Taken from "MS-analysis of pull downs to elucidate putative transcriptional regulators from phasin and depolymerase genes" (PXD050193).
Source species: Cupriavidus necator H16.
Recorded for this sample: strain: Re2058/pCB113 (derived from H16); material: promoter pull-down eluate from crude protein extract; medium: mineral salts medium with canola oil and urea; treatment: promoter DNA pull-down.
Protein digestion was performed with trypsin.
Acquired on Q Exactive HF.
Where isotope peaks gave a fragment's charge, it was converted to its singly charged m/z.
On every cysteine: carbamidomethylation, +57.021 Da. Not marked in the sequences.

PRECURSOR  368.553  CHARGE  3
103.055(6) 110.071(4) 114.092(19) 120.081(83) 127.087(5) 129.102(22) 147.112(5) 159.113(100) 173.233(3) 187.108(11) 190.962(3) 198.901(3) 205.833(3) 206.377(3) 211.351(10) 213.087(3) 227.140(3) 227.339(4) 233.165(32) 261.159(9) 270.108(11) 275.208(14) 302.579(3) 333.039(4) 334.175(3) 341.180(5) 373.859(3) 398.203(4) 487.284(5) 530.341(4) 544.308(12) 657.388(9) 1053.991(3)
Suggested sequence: SVFIIGPDKK, probability 70% / SVFLIGPDKK, probability 30%
The sequence fits with Ile and with Leu.
Neutral mass: 1102.637 Da
Labelled peaks, assuming the first: Imm-F (120.081), y1-H2O (129.102), y1 (147.112), a2 (159.113), b2 (187.108), internal PD (213.087), internal FI-CO (233.165), internal FI (261.159), internal GPD (270.108), y2 (275.208), b3 (334.175), internal PDK (341.180), internal GPDK (398.203), y4 (487.284), y5 (544.308), y6 (657.388)